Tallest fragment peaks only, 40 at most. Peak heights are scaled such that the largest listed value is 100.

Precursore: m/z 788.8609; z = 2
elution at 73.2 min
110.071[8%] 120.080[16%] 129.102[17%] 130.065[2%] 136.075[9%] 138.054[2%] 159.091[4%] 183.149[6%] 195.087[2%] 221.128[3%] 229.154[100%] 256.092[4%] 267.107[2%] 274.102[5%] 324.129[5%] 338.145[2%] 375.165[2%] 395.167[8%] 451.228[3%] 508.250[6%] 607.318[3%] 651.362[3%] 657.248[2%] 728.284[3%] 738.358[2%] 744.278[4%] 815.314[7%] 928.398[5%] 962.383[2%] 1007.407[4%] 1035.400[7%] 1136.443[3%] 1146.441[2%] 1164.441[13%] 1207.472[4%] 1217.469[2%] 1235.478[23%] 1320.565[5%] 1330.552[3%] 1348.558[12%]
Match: GDTFSCMVGHEALPL - fairly high
PTMs: none
Theoretical neutral mass: 1575.7062 Da
Share of listed intensity explained: 72%
Backbone bonds with an ion: 5 of 14
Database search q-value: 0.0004
Protein: Immunoglobulin heavy constant alpha 1 (IGHA1, P01876)
Position in protein: 308-322
Residues the ladder does not order: G1-T3, F4-H10, P14-L15
Fragment ions: immonium H at 110.07; immonium F at 120.08; int. GH at 195.09; y2 at 229.15; b3-H2O at 256.09; int. HE at 267.11; b3 at 274.10; int. GHE at 324.13; int. HEA at 338.15; int. GHEA at 395.17; int. HEAL at 451.23; a10 at 1007.41; b10 at 1035.40; a11 at 1136.44; b11 at 1164.44; b12-H2O at 1217.47; b12 at 1235.48; a13 at 1320.57; b13-H2O at 1330.55; b13 at 1348.56

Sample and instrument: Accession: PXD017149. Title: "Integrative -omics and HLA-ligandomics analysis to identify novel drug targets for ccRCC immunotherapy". Sampled organism(s): Homo sapiens. Conditions of this sample: material: tumor tissue; clinical group: clear cell renal cell carcinoma; extract: HLA class II peptides (Tü39 and L243 immunoprecipitation). Sample preparation did not include digestion with a protease. Mass spectrometer LTQ Orbitrap, fragmentation HCD.